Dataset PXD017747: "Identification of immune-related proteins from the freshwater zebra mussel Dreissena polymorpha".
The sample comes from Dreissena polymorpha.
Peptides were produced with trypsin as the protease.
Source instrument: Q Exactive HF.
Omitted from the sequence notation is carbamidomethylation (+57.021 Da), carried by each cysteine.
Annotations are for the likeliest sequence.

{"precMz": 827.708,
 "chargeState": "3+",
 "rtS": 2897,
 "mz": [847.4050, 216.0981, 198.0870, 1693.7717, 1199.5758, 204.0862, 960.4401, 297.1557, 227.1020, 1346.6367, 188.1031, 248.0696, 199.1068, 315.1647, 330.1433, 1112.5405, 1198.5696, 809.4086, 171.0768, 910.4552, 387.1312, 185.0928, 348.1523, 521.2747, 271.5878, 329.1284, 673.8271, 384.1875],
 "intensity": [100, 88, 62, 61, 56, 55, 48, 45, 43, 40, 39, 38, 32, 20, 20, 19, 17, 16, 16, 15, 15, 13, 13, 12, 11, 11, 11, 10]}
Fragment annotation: y4+ at 521.27 | y6+ at 809.41 | y7+ at 910.46 | y9+ at 1112.54 | y10+ at 1199.58 | y11+ at 1346.64 | y11++ at 673.83 | y14+ at 1693.77 | y14++ at 847.41 | y16++ at 960.44 | b2+ at 216.10 | b3+ at 315.16 | b2-H2O+ at 198.09 | b3-H2O+ at 297.16 | b4-H2O+ at 384.19 | a2+ at 188.10 | int PS at 185.09 | int PE-CO at 199.11 | int PE at 227.10 | int SC at 248.07 | int PSY-H2O at 330.14 | int PSY at 348.15 | int CPE at 387.13
ID: NTVSCPEPSYFSTTTCKCTLK (0.99)
Calculated monoisotopic mass: 2480.1022 Da
Intensity explained: 88%
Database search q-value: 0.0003
Protein: Platelet-derived growth factor (PDGF) family profile domain-containing protein (DPMN_116218, A0A9D4QTC7)
Position in protein: 218-238
Protein's organism: Dreissena polymorpha
Order not fixed by the main ion series: N1-T2, S4-C5, P6-E7, P8-Y10, C16-K17, C18-K21